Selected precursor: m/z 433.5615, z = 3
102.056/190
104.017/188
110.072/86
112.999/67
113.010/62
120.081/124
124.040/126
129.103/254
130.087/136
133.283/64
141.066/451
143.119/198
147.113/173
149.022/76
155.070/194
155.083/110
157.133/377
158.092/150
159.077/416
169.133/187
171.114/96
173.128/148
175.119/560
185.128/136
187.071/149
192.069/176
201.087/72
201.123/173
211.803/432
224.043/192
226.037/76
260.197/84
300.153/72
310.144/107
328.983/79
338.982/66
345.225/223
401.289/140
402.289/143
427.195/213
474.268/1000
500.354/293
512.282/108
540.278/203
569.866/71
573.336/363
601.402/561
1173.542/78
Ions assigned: 474.268 is y4, 175.119 is y1, 159.077 is a2, 573.336 is y5, 345.225 is y3, 427.195 is internal-PGTGN, 540.278 is internal-PGTGNI, 102.056 is imm E, 158.092 is y1-NH3, 187.071 is b2, 300.153 is internal-VEA
Interpretation: GEPGTGNIVEAVR
Assignment confidence: probable
PTMs: none
Mass error: +0.0 ppm
Intensity explained: 37%
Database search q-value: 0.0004
Protein match: Pyridoxal 5'-phosphate synthase subunit PdxS (pdxS, P37527)
Protein's organism: Bacillus subtilis
Measured neutral mass: 1297.663 Da
Order not fixed by the main ion series: G1-E2, P3-I8, A11-V12

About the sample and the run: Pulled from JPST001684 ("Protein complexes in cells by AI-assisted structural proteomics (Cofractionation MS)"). Sampled organism(s): Bacillus subtilis subsp. subtilis str. 168. Experimental condition: strain: 168. Enzymatic digestion was performed using trypsin. The instrument was Q Exactive.